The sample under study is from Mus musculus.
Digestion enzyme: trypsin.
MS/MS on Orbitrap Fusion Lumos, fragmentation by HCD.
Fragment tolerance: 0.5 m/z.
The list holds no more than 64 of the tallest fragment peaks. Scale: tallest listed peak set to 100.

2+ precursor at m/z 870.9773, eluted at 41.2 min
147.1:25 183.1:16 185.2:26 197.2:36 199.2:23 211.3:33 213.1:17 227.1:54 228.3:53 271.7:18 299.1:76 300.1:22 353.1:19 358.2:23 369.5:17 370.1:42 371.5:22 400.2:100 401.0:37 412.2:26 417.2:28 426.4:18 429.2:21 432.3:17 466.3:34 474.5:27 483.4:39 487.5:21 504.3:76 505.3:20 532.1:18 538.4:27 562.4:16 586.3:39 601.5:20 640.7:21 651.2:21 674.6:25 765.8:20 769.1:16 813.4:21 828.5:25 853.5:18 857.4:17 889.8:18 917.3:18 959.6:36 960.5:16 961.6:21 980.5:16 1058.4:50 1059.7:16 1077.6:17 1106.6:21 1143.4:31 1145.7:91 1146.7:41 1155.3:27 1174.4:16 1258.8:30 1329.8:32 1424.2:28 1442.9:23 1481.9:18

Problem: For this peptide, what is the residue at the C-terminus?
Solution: Lysine [K].

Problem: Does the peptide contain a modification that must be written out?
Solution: Negative.

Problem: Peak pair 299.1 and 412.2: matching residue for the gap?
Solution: The gap amounts to 113.1; the matching residue is leucine or isoleucine (L/I) at residue mass 113.1.

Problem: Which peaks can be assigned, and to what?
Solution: 147.1 y1 +K, 400.2 y4 +PGV, 586.3 y5 +W, 828.5 y7 +NQ, 959.6 y8 +M, 1058.4 y9 +V, 1145.7 y10 +S, 1258.8 y11 +I, 1329.8 y12 +A, 1442.9 y13 +L, 299.1 b3 +LNA, 412.2 b4 +L, 483.4 b5 +A, 211.3 b2-NH3, 466.3 b5-NH3, 401.0 y4 iso1, 960.5 y8 iso1, 1146.7 y10 iso1

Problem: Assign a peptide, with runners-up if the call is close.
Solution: LNALAISVMNQWPGVK
Estimated probability: 0.99

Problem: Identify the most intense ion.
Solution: m/z 400.2, ion y4, the last 4 residues (PGVK), charge 1+.

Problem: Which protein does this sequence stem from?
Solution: Sonic hedgehog protein (Shh, Q62226), residues 107 to 122.

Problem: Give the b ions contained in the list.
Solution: b3, b4 and b5.

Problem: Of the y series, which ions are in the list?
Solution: y1, y4, y5, y7, y8, y9, y10, y11, y12 and y13.